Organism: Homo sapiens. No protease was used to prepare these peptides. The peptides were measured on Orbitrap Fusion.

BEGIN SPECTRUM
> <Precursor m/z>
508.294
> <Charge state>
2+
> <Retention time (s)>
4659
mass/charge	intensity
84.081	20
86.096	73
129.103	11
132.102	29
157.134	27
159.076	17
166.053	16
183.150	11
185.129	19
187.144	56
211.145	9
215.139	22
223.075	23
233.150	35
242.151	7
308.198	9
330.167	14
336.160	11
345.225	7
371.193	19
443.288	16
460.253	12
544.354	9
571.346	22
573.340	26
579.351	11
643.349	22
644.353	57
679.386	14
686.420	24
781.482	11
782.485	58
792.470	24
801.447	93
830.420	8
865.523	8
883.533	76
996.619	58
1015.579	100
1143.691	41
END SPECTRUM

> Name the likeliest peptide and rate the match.
TLDLLDRGL, very strong

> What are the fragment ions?
* 86.096 = imm L/I
* 132.102 = y1
* 187.144 = a2
* 215.139 = b2
* 330.167 = b3
* 345.225 = y3
* 460.253 = y4
* 573.340 = y5
* 686.420 = y6
* 801.447 = y7
* 1015.579 = precursor
Further peaks fit a co-eluting peptide: ALGEPPILGM[Oxidation] (2+), giving y1 166.053, b2 185.129, y2 223.075, b3 242.151, y3 336.160, b4 371.193, y6 643.349